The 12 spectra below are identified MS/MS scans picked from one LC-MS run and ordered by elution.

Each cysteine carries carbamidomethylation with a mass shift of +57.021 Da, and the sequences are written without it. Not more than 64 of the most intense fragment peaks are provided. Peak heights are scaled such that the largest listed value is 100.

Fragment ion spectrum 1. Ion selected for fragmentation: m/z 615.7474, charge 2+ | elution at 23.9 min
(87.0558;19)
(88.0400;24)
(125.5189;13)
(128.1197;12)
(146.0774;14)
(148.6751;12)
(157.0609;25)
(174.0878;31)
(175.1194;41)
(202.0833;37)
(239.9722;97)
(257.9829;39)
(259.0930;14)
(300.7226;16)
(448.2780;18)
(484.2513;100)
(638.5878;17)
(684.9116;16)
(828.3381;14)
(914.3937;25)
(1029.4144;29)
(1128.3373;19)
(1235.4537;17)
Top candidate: NSDGDEEPPDR [90%]
Error: +0.5 ppm; Bond coverage: 4 of 10; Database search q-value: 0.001; Observed mass: 1229.480 Da
Marked peaks: 87.0558 a1, 88.0400 imm. D, 174.0878 a2, 175.1194 y1, 202.0833 b2, 259.0930 EE internal, 484.2513 y4, 914.3937 y8, 1029.4144 y9

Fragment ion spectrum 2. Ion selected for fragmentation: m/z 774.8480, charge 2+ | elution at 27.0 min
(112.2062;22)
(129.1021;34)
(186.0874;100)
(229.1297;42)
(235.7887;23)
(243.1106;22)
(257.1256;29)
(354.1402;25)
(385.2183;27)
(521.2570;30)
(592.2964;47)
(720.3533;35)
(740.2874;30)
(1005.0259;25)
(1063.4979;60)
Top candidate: GGAAGGDGSGAAGAAGKEST [90%]
Error: +0.2 ppm; Bond coverage: 6 of 19; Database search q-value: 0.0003; Observed mass: 1547.681 Da
Marked peaks: 186.0874 b3, 229.1297 a4, 257.1256 b4, 521.2570 y5, 592.2964 y6, 720.3533 y8, 740.2874 b11-H2O, 1063.4979 y13

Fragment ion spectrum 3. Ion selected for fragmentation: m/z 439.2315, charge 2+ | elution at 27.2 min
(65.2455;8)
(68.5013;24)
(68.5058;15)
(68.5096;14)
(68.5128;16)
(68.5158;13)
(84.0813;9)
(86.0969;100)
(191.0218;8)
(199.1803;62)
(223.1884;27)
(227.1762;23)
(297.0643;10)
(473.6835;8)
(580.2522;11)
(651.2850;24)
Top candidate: LIATGSCR [90%]
Error: -0.3 ppm; Bond coverage: 2 of 7; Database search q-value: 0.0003; Observed mass: 876.448 Da
Marked peaks: 86.0969 imm. L/I, 199.1803 a2, 227.1762 b2, 580.2522 y5, 651.2850 y6

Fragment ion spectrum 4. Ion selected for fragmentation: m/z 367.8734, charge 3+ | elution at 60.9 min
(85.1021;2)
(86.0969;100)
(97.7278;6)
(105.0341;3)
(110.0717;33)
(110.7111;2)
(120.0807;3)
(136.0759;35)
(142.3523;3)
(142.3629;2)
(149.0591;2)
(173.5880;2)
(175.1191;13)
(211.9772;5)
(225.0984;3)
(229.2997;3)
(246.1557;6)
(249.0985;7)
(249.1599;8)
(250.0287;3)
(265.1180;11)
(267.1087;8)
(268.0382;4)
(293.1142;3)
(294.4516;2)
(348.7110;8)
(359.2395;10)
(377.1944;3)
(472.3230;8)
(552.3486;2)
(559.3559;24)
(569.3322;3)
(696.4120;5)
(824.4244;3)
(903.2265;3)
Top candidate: LYEHSLLAR [99%]
Error: +0.5 ppm; Bond coverage: 6 of 8; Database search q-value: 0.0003; Observed mass: 1100.598 Da
Marked peaks: 86.0969 imm. L/I, 110.0717 imm. H, 136.0759 imm. Y, 175.1191 y1, 225.0984 HS internal, 246.1557 y2, 249.0985 EH-H2O internal, 249.1599 a2, 265.1180 YE-CO internal, 267.1087 EH internal, 293.1142 YE internal, 348.7110 y6^2, 359.2395 y3, 472.3230 y4, 559.3559 y5, 696.4120 y6

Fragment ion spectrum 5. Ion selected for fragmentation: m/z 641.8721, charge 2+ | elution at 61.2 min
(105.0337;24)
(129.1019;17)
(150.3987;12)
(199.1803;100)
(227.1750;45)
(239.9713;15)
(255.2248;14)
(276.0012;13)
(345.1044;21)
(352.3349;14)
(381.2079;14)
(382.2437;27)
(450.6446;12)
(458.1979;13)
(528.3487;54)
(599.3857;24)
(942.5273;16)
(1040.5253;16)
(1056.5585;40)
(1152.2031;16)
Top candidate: LLNDDLAPGVKK [90%]
Error: +0.3 ppm; Bond coverage: 4 of 11; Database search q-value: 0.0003; Observed mass: 1281.730 Da
Marked peaks: 129.1019 y1-H2O, 199.1803 a2, 227.1750 b2, 345.1044 NDD internal, 382.2437 PGVK internal, 528.3487 y5, 599.3857 y6, 942.5273 y9, 1056.5585 y10

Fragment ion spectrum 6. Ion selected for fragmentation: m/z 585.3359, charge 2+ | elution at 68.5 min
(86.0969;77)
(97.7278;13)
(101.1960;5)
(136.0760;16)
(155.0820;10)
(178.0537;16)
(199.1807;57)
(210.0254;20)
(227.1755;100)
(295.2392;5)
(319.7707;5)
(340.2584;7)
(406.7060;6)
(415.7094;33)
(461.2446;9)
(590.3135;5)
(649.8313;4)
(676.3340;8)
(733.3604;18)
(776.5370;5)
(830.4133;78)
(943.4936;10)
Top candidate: LLLPGSQTGAGR [90%]
Error: +0.7 ppm; Bond coverage: 5 of 11; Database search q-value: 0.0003; Observed mass: 1168.657 Da
Marked peaks: 86.0969 imm. L/I, 155.0820 PG internal, 199.1807 a2, 227.1755 b2, 340.2584 b3, 406.7060 y9-H2O^2, 415.7094 y9^2, 461.2446 y5, 676.3340 y7, 733.3604 y8, 830.4133 y9, 943.4936 y10

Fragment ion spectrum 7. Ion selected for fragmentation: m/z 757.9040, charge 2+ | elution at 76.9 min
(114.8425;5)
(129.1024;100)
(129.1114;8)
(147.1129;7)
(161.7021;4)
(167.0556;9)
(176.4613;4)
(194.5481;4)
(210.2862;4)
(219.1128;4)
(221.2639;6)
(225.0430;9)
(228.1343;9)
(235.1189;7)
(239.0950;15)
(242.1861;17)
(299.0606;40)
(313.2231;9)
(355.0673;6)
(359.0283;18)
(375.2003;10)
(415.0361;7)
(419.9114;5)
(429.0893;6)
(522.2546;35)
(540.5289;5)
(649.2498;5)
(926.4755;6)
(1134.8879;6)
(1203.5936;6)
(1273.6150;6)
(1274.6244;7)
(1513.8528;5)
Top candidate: LKAFEGIPHPYDK [90%]
Error: +0.4 ppm; Bond coverage: 5 of 12; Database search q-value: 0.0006; Observed mass: 1513.793 Da
Marked peaks: 129.1024 y1-H2O, 147.1129 y1, 242.1861 b2, 313.2231 b3, 522.2546 y4, 926.4755 y8, 1273.6150 y11, 1274.6244 y11 M+1

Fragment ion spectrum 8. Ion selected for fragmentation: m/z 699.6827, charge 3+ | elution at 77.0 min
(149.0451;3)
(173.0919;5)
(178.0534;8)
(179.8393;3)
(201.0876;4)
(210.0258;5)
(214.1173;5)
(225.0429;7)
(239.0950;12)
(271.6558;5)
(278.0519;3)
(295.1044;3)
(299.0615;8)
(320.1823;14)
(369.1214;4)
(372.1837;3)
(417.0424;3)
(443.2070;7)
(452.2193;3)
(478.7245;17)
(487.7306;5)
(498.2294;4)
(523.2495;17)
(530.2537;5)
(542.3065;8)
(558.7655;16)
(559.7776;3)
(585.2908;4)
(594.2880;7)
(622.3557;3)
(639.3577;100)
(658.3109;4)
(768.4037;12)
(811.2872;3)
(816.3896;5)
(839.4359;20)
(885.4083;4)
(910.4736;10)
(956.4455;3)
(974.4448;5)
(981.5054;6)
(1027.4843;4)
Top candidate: ATGTGGAAASASAAAAAAEPPGGGVR [90%]
Error: +0.8 ppm; Bond coverage: 10 of 25; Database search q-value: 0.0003; Observed mass: 2096.026 Da
Marked peaks: 173.0919 b2, 201.0876 AE internal, 214.1173 AAA internal, 271.6558 y6^2, 320.1823 y7^2, 498.2294 b7-H2O, 542.3065 y6, 639.3577 y7, 658.3109 b9, 768.4037 y8, 816.3896 b11, 839.4359 y9, 885.4083 b12-H2O, 910.4736 y10, 956.4455 b13-H2O, 974.4448 b13, 981.5054 y11, 1027.4843 b14-H2O

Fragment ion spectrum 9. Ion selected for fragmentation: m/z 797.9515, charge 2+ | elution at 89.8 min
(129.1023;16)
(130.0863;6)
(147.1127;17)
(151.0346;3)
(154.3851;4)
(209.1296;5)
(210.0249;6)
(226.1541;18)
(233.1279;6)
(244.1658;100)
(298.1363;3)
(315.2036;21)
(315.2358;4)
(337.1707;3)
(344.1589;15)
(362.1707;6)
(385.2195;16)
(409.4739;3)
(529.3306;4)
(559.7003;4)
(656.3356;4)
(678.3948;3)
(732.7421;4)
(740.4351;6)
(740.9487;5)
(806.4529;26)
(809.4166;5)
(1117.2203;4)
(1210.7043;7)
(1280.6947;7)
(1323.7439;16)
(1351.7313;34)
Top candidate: DLRPPVQPYTLAPK [99%]
Error: +0.4 ppm; Bond coverage: 8 of 13; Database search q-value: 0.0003; Observed mass: 1593.888 Da
Marked peaks: 129.1023 y1-H2O, 130.0863 y1-NH3, 147.1127 y1, 226.1541 y2-H2O, 244.1658 y2, 315.2036 y3, 344.1589 PYT-H2O internal, 362.1707 PYT internal, 385.2195 b3, 529.3306 y5, 678.3948 b6, 740.4351 y13^2, 806.4529 b7, 1280.6947 b11, 1323.7439 a12, 1351.7313 b12

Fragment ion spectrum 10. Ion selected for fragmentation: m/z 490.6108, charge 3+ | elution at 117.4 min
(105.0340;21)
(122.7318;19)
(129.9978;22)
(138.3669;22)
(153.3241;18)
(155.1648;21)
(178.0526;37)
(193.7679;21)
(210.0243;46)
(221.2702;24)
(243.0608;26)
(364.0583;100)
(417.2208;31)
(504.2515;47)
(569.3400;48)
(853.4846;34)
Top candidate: RLGELLGNLSNAGR [90%]
Error: -0.3 ppm; Bond coverage: 4 of 13; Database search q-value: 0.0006; Observed mass: 1468.811 Da
Marked peaks: 417.2208 y4, 504.2515 y5, 569.3400 b5, 853.4846 b8

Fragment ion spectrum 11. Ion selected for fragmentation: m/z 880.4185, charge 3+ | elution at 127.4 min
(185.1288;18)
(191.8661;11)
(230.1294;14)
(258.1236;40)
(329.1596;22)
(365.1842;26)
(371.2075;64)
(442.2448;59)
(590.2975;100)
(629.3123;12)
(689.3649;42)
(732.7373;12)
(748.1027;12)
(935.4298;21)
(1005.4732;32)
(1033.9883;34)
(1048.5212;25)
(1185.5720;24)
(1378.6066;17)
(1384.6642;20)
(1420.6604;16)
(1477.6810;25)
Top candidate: LAWAMGPGGGEEVGAAHLMDVPQSMK [90%]
Error: -0.2 ppm; Bond coverage: 12 of 25; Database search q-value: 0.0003; Observed mass: 2638.234 Da
Marked peaks: 185.1288 b2, 230.1294 AW-CO internal, 258.1236 AW internal, 329.1596 AWA internal, 365.1842 y3, 371.2075 b3, 442.2448 b4, 590.2975 y5, 689.3649 y6, 935.4298 y8, 1005.4732 y20^2, 1033.9883 y21^2, 1048.5212 y9, 1185.5720 y10, 1384.6642 y13

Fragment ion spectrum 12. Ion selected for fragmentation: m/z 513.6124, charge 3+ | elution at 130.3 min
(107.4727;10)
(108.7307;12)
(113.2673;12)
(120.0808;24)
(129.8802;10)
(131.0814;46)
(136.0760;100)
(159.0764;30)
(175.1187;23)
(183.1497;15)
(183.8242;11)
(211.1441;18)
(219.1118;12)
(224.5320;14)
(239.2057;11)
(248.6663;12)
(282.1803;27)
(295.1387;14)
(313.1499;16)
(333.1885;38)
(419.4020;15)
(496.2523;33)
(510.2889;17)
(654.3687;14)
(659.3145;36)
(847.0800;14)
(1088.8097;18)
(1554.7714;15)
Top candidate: SAPLAVEVLYYSAR [90%]
Error: +0.9 ppm; Bond coverage: 5 of 13; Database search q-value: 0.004; Observed mass: 1537.815 Da
Marked peaks: 131.0814 a2, 136.0760 imm. Y, 159.0764 b2, 175.1187 y1, 183.1497 PL-CO internal, 211.1441 PL internal, 282.1803 APL internal, 333.1885 y3, 496.2523 y4, 510.2889 PLAVE internal, 659.3145 y5

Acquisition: Source species: Chlamydomonas reinhardtii. The protein sample was treated with trypsin for digestion. These spectra were measured on Q Exactive.